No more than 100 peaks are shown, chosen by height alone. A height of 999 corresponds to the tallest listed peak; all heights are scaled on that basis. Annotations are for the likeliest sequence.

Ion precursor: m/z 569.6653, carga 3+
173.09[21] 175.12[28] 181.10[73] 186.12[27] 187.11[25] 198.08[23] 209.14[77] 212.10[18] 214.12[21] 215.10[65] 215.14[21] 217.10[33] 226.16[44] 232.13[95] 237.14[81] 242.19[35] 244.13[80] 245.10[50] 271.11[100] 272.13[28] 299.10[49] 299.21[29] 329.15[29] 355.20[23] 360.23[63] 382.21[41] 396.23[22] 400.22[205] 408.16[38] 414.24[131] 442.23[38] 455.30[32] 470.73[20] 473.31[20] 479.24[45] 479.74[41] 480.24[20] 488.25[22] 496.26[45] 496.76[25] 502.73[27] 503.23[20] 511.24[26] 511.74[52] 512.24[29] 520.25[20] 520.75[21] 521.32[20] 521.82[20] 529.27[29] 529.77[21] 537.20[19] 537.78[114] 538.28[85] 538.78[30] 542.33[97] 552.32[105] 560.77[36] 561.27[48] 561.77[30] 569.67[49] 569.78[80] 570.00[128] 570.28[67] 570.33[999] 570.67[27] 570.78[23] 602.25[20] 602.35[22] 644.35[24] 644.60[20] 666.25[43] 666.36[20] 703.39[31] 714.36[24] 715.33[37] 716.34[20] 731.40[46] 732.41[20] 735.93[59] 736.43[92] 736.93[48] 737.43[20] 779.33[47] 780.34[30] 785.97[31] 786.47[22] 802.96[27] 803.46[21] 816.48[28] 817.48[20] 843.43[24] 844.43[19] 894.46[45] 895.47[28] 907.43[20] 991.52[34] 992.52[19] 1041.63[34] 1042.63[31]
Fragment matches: y(1) (175.12), y(5) (703.39), y(6) (816.48), y(8) (1041.63), y(8)^2 (521.32), y(12)^2 (735.93), b(2) (237.14), b(6) (666.36), b(7)^2 (382.21), a(2) (209.14), precursor^3 (569.67), y(8)^2 iso1 (521.82), y(12)^2 iso1 (736.43), y(12)^2 iso2 (736.93), y(12)^2 iso3 (737.43), y(6) iso1 (817.48), y(8) iso1 (1042.63)
Top candidate: HVTLSQPKIVKWDR
Reliability: 99%
Modified residues: none; Share of listed intensity explained: 14%; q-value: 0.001; Source protein: Beta-2-microglobulin (B2M, P61769); Position in protein: 104-117; Organism: Homo sapiens; Neutral mass: 1705.974 Da

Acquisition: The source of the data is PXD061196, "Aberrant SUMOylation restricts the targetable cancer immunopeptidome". The sample was obtained from Homo sapiens. The study asks how aberrant SUMOylation shapes the HLA class-I immunopeptidome of lymphoma and other cancer cells. A panel of lymphoma cell lines was profiled by HLA-I ligandomics, and selected lines were treated with the SUMOylation inhibitor subasumstat (TAK-981), IFN-gamma or both. This deposit holds a single HLA class-I ligand run from one untreated panel cell line. Conditions of this sample: strain: Karpas-1106P; material: cells (cell line); health: primary mediastinal large B-cell lymphoma; extract: HLA class-I bound peptides (W6/32 immunopurification). Digestion protocol: none (no protease). MS instrument: Q Exactive | fragmentation: HCD.